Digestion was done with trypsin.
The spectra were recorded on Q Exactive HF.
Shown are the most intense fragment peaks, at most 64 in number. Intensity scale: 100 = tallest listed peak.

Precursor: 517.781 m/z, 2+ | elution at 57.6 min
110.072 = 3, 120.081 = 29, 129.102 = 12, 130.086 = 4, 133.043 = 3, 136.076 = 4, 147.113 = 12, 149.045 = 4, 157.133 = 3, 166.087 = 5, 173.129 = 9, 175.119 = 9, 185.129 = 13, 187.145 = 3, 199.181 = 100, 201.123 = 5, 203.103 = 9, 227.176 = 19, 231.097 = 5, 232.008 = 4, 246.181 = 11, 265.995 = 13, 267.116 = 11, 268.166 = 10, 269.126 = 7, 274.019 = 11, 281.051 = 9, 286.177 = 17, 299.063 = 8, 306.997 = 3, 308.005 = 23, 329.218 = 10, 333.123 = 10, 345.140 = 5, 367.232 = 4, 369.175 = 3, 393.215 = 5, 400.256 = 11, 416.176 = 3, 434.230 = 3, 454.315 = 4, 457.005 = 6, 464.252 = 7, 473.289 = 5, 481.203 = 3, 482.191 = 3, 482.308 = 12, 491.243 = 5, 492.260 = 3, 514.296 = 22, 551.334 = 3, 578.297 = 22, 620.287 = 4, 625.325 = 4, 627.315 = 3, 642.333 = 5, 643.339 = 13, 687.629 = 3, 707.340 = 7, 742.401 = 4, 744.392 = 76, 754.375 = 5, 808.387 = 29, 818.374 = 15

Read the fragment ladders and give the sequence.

The neutral mass is 1033.547 Da for the 2+ precursor at m/z 517.781.

y series read C-terminus first; origin at water plus a proton (19.018):
y1 147.113: +128.095 = K
y2 246.181: +99.068 = V
y3 393.215: +147.034 = M(+15.99)
y4 464.252: +71.037 = A
y5 578.297: +114.045 = N
y6 707.340: +129.043 = E
y7 808.387: +101.047 = T
Taking the last y ion from MH+ leaves 226.17 = tentatively L/I + L/I

These singly charged ions give only part of the sequence: {226.17}TENAM[Oxidation]VK.

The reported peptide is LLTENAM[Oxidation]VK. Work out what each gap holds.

LL accounts for the 226.17 gap (calc. 226.168).
The whole peptide comes to 1033.548 Da, against 1033.547 measured.

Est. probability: 0.99
What each peak is:
- 147.113: y1 +K
- 246.181: y2 +V
- 393.215: y3 +M[Oxidation]
- 464.252: y4 +A
- 578.297: y5 +N
- 707.340: y6 +E
- 808.387: y7 +T
- 227.176: b2 +LL
- 129.102: y1-H2O
- 130.086: y1-NH3
- 329.218: y3-CH4SO
- 400.256: y4-CH4SO
- 514.296: y5-CH4SO
- 643.339: y6-CH4SO
- 744.392: y7-CH4SO
- 625.325: b6-NH3
- 199.181: a2
- 333.123: int(NAM[Oxidation])
- 345.140: int(TEN)
- 416.176: int(TENA)